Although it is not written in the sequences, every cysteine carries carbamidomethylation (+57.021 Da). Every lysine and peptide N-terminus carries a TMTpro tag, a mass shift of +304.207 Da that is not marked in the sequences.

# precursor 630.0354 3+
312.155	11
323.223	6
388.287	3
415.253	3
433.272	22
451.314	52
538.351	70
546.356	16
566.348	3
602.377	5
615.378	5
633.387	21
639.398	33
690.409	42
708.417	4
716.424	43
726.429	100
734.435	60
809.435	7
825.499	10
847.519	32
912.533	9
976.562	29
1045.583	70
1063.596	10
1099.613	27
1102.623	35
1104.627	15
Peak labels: 538.351 y2 +SK; 639.398 y3 +T; 726.429 y4 +S; 825.499 y5 +V; 912.533 y6 +S; 433.272 b1 +Q; 546.356 b2 +I; 633.387 b3 +S; 734.435 b4 +T; 847.519 b5 +L; 976.562 b6 +E; 1063.596 b7 +S; 708.417 y4-H2O; 615.378 b3-H2O; 716.424 b4-H2O; 1045.583 b7-H2O; 415.253 internal ISTL
Best candidate: QISTLESVSTSK
Confidence: almost certain, 99%
Could also be: none
Modified residues: only the fixed ones | Calculated monoisotopic mass: 1887.0810 Da | Error: +1.8 ppm | Intensity explained: 72% | Bonds covered: 10 of 11 | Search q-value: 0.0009 | Protein: E3 UFM1-protein ligase 1 (UFL1, O94874) | Species: Homo sapiens

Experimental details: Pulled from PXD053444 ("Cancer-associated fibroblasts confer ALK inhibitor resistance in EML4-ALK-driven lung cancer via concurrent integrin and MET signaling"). The sample was obtained from Homo sapiens. Proteolysis was carried out with trypsin. Run on Q Exactive.